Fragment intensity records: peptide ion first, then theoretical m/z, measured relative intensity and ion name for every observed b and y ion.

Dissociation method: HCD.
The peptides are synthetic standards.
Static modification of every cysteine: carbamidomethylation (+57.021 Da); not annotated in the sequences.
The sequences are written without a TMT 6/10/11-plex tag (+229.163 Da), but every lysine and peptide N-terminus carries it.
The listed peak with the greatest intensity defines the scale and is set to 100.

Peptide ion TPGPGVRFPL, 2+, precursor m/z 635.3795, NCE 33
229.155, 25 "y2"
331.218, 100 "b1"
376.223, 6 "y3"
393.237, 4 "y7++"
447.772, 42 "b7++"
470.274, 9 "y9++"
485.292, 7 "b3"
521.306, 20 "b8++"
532.324, 2 "y4"
569.832, 4 "b9++"
639.366, 5 "b5"
738.435, 5 "b6"
785.467, 5 "y7"
842.488, 4 "y8"
894.536, 1 "b7"
939.541, 71 "y9"
1041.604, 3 "b8"

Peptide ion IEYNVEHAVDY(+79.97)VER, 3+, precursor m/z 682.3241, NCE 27
175.119, 22 "y1"
304.162, 3 "y2"
343.254, 5 "b1"
403.230, 2 "y3"
472.297, 9 "b2"
534.729, 79 "y8++"
557.790, 100 "b7++"
593.309, 81 "b8++"
599.250, 14 "y9++"
635.360, 6 "b3"
642.843, 27 "b9++"
646.260, 19 "y4"
648.785, 3 "y10++"
700.356, 33 "b10++"
749.403, 31 "b4"
761.287, 29 "y5"
821.871, 6 "b11++"
848.472, 20 "b5"
851.859, 2 "y13++"
860.355, 46 "y6"
871.405, 5 "b12++"
931.392, 49 "y7"
935.927, 12 "b13++"
977.514, 48 "b6"
1068.451, 16 "y8"
1197.494, 2 "y9"

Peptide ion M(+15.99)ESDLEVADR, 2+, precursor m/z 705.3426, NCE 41
175.119, 100 "y1"
290.146, 5 "y2"
361.183, 7 "y3"
377.206, 2 "b1"
460.251, 28 "y4"
506.248, 1 "b2"
589.294, 4 "y5"
702.378, 52 "y6"
708.307, 9 "b4"
817.405, 11 "y7"
821.391, 3 "b5"
904.437, 15 "y8"
950.434, 6 "b6"
1033.480, 15 "y9"

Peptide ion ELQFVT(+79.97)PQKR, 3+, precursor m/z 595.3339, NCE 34
175.119, 6 "y1"
266.692, 3 "y2++"
359.213, 6 "b1"
379.248, 100 "y4++"
472.297, 5 "b2"
600.355, 15 "b3"
747.424, 8 "b4"
846.492, 2 "b5"

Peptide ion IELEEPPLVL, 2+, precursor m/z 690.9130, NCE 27
132.102, 1 "y1"
231.170, 23 "y2"
441.307, 4 "y4"
472.297, 2 "b2"
538.360, 27 "y5"
585.381, 5 "b3"
714.424, 12 "b4"
843.466, 100 "b5"
940.519, 7 "b6"
1150.656, 25 "b8"